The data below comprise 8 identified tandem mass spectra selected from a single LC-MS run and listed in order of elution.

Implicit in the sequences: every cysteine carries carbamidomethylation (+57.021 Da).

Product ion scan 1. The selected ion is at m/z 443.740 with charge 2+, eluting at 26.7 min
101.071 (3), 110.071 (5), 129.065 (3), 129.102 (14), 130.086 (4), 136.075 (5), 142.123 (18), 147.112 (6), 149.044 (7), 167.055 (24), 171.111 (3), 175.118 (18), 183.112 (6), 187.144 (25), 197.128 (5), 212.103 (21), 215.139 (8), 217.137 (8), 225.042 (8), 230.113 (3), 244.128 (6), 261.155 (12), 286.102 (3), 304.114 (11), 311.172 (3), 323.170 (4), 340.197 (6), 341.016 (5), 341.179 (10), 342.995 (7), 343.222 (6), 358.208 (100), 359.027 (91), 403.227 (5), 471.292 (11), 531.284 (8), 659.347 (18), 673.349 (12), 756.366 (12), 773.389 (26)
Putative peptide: INGAQLDR
Est. probability: 99%
Other candidates: -
Modifications: none
Calculated mass: 885.4668 Da
Share of listed intensity explained: 16%
Bonds covered: 5 of 7
Neutral mass: 885.465 Da
Explained peaks: 175.118 [y1], 403.227 [y3], 531.284 [y4], 659.347 [y6], 773.389 [y7], 756.366 [y7-NH3], 101.071 [imm Q]

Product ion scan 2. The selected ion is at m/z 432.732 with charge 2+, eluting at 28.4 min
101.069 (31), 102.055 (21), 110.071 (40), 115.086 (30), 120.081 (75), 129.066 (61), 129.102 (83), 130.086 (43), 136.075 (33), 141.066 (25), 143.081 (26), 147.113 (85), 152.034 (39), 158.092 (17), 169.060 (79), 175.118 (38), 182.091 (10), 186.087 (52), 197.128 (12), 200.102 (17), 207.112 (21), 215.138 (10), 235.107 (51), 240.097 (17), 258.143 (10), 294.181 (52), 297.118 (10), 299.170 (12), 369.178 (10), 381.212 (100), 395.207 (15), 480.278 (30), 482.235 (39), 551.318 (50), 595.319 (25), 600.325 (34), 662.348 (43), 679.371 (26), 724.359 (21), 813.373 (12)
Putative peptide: GQQAVSFK
Est. probability: 99%
Other candidates: -
Modifications: none
Calculated mass: 863.4501 Da
Share of listed intensity explained: 63%
Bonds covered: 6 of 7
Neutral mass: 863.449 Da
Explained peaks: 147.113 [y1], 294.181 [y2], 381.212 [y3], 480.278 [y4], 551.318 [y5], 679.371 [y6], 186.087 [b2], 129.102 [y1-H2O], 130.086 [y1-NH3], 662.348 [y6-NH3], 169.060 [b2-NH3], 297.118 [b3-NH3], 158.092 [a2], 200.102 [internal QA], 207.112 [internal SF-CO], 235.107 [internal SF], 258.143 [internal AVS], 299.170 [internal QAV], 101.069 [imm Q], 120.081 [imm F]

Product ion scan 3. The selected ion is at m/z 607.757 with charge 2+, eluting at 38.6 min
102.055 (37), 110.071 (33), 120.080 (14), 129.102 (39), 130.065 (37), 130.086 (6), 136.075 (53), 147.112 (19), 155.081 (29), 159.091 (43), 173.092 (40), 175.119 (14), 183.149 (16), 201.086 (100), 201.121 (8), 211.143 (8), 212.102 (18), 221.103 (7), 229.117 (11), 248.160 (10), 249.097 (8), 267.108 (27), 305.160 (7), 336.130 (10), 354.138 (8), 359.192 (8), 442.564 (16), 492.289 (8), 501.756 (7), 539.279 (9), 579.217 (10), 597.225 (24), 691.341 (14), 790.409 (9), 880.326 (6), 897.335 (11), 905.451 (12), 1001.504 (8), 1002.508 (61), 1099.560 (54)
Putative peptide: EHSENWNVEA
Est. probability: 90%
Other candidates: -
Modifications: none
Calculated mass: 1213.5000 Da
Share of listed intensity explained: 37%
Bonds covered: 4 of 9
Neutral mass: 1213.499 Da
Explained peaks: 267.108 [b2], 354.138 [b3], 597.225 [b5], 897.335 [b7], 201.086 [y2-H2O], 249.097 [b2-H2O], 336.130 [b3-H2O], 579.217 [b5-H2O], 880.326 [b7-NH3], 102.055 [a1], 110.071 [imm H], 159.091 [imm W]

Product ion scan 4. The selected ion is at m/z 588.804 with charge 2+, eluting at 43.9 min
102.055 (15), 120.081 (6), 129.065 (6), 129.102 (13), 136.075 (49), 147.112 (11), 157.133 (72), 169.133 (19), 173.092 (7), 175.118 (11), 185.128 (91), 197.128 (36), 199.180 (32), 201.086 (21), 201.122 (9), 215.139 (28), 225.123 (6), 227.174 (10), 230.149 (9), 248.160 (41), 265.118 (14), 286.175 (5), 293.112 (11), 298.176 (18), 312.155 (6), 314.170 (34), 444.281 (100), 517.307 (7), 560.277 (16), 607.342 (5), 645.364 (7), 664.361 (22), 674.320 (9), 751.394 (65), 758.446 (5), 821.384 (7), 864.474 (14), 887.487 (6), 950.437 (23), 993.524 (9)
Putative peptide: LIEFNPNSSR
Est. probability: 90%
Other candidates: -
Modifications: none
Calculated mass: 1175.5935 Da
Share of listed intensity explained: 15%
Bonds covered: 5 of 9
Neutral mass: 1175.593 Da
Explained peaks: 175.118 [y1], 560.277 [y5], 674.320 [y6], 821.384 [y7], 950.437 [y8], 227.174 [b2], 199.180 [a2], 102.055 [imm E], 120.081 [imm F]
Likely also present: LAEISGYPVTK (2+), giving 147.112 [y1], 185.128 [b2], 248.160 [y2], 314.170 [b3], 444.281 [y4], 607.342 [y5], 664.361 [y6], 751.394 [y7], 864.474 [y8], 993.524 [y9]

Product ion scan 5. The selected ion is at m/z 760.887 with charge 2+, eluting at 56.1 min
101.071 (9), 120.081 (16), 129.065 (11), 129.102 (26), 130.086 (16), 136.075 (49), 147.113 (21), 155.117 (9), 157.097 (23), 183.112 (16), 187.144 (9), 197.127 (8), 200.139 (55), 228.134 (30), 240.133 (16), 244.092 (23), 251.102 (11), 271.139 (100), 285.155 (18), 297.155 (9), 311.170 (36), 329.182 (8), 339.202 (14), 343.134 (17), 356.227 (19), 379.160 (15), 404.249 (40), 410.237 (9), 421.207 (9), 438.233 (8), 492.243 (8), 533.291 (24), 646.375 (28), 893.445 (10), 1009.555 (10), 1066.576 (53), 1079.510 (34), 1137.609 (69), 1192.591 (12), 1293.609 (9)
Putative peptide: NLTIGEAEQLYGGR
Est. probability: 90%
Other candidates: -
Modifications: none
Calculated mass: 1519.7631 Da
Share of listed intensity explained: 27%
Bonds covered: 4 of 13
Neutral mass: 1519.759 Da
Explained peaks: 893.445 [y8], 1079.510 [y10], 1192.591 [y11], 228.134 [b2], 329.182 [b3], 311.170 [b3-H2O], 200.139 [a2], 101.071 [imm Q], 136.075 [imm Y]
Likely also present: VGNIAGSYILEGTVK (2+), giving 147.113 [y1], 157.097 [b2], 271.139 [b3], 404.249 [y4], 533.291 [y5], 646.375 [y6], 1009.555 [y9], 1066.576 [y10], 1137.609 [y11]

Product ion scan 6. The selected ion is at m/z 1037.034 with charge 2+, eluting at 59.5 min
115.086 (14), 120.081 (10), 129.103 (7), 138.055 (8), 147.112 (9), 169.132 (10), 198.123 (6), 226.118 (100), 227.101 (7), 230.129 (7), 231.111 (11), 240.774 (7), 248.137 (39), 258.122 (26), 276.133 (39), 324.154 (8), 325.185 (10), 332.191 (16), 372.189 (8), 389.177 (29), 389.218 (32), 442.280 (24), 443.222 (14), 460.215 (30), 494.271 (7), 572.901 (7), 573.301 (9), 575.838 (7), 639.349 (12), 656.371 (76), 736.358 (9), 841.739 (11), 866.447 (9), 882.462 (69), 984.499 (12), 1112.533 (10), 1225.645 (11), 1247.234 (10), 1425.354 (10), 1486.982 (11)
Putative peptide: QFLPQYAIETPEPVQNAK
Est. probability: 90%
Other candidates: -
Modifications: none
Calculated mass: 2072.0579 Da
Share of listed intensity explained: 72%
Bonds covered: 7 of 17
Neutral mass: 2072.053 Da
Explained peaks: 147.112 [y1], 332.191 [y3], 656.371 [y6], 882.462 [y8], 1225.645 [y11], 276.133 [b2], 389.218 [b3], 129.103 [y1-H2O], 443.222 [y4-NH3], 639.349 [y6-NH3], 258.122 [b2-H2O], 372.189 [b3-NH3], 248.137 [a2], 198.123 [internal PQ-CO], 226.118 [internal PQ], 227.101 [internal PE], 324.154 [internal PEP], 325.185 [internal PVQ], 460.215 [internal PQYA], 573.301 [internal PQYAI], 120.081 [imm F]

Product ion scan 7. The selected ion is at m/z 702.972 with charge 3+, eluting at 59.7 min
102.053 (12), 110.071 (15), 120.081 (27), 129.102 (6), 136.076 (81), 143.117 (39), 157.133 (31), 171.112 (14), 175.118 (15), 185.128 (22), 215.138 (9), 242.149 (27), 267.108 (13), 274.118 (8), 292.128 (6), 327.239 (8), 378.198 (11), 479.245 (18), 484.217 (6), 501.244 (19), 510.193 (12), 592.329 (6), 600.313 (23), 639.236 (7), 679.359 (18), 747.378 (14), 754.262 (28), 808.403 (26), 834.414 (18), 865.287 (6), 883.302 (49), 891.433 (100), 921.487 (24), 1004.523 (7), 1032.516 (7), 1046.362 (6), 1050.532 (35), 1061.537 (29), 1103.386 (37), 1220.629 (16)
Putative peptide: HEGADEDEYGIGSFVYYR
Est. probability: 99%
Other candidates: -
Modifications: none
Calculated mass: 2105.8967 Da
Share of listed intensity explained: 68%
Bonds covered: 13 of 17
Neutral mass: 2105.894 Da
Explained peaks: 175.118 [y1], 501.244 [y3], 600.313 [y4], 747.378 [y5], 834.414 [y6], 891.433 [y7], 1004.523 [y8], 1061.537 [y9], 267.108 [b2], 510.193 [b5], 639.236 [b6], 754.262 [b7], 883.302 [b8], 1046.362 [b9], 1103.386 [b10], 484.217 [y3-NH3], 865.287 [b8-H2O], 143.117 [internal GI-CO], 171.112 [internal GI], 274.118 [internal GSF-H2O], 292.128 [internal GSF], 110.071 [imm H], 120.081 [imm F], 136.076 [imm Y]
Likely also present: ALGIEIESLTGSSK (2+), giving 185.128 [b2], 242.149 [b3], 378.198 [y4], 479.245 [y5], 592.329 [y6], 679.359 [y7], 808.403 [y8], 921.487 [y9], 1050.532 [y10], 1220.629 [y12]

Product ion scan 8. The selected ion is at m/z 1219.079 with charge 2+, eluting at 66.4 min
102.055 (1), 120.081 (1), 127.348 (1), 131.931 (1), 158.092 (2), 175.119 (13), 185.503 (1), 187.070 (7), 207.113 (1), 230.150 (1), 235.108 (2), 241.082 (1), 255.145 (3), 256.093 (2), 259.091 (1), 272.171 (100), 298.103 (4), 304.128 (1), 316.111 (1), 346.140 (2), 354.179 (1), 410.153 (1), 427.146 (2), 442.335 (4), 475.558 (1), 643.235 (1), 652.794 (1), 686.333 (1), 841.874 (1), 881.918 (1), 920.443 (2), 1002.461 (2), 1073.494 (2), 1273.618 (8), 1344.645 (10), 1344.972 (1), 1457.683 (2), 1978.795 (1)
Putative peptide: EEGESFSLTIAPQQAYGEIDPR
Est. probability: 90%
Other candidates: -
Modifications: none
Calculated mass: 2436.1445 Da
Share of listed intensity explained: 85%
Bonds covered: 8 of 21
Neutral mass: 2436.143 Da
Explained peaks: 175.119 [y1], 272.171 [y2], 686.333 [y6], 920.443 [y8], 1273.618 [y11], 1344.645 [y12], 259.091 [b2], 316.111 [b3], 158.092 [y1-NH3], 255.145 [y2-NH3], 241.082 [b2-H2O], 298.103 [b3-H2O], 427.146 [b4-H2O], 102.055 [a1], 187.070 [internal EG], 207.113 [internal SF-CO], 235.108 [internal SF], 354.179 [internal PQQ], 120.081 [imm F]

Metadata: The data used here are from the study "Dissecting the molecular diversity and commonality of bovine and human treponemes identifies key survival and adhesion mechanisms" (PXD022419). Sample details: material: cell pellet. The sample was digested using trypsin. Instrument used: Q Exactive.